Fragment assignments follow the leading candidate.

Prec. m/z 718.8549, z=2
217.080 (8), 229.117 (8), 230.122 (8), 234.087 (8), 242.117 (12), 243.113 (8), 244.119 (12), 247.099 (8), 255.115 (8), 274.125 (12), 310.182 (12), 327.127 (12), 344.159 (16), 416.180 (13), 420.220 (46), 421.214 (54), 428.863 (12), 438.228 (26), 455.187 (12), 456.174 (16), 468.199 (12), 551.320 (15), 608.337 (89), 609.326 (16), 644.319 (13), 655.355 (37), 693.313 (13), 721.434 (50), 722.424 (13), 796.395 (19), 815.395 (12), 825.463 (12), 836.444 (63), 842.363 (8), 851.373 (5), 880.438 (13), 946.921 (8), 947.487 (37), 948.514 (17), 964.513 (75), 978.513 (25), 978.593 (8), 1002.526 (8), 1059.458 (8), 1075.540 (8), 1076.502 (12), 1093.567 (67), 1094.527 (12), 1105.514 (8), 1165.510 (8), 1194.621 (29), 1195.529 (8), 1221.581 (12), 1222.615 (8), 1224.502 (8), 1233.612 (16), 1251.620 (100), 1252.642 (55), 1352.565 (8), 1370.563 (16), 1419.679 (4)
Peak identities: y11 (1251.620) | y5 (608.337) | y8 (964.513) | y9 (1093.567) | y7 (836.444) | y3-17 (421.214) | y6 (721.434) | y8-17 (947.487) | y10 (1194.621) | y3 (438.228) | b4 (344.159) | b5-17 (456.174) | y11-18 (1233.612) | y4 (551.320) | internal GTEQ (416.180) | y2 (310.182) | b4-17 (327.127) | b5-18 (455.187) | y9-18 (1075.540) | b3 (243.113)
Candidates, best first:
- NAGTEQDLGIQYK: 99%
Calculated monoisotopic mass: 1435.6943 Da | Mass error: +0.6 ppm | Matched intensity: 57% | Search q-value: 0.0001 | Precursor neutral mass: 1435.695 Da | Residues the ladder does not order: N1-A2, Y12-K13

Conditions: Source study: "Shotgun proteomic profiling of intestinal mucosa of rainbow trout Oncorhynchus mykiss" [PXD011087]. The sample derives from Oncorhynchus mykiss. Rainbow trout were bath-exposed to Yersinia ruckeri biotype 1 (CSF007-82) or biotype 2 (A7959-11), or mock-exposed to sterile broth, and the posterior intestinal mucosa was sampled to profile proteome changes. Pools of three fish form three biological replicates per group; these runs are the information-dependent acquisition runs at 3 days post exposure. Experimental condition: material: posterior intestinal mucosa; treatment: mock exposure (sterile tryptic soya broth); time: 3 days post exposure; extract: FASP tryptic digest. The digestion used trypsin. MS/MS acquired on TripleTOF 5600.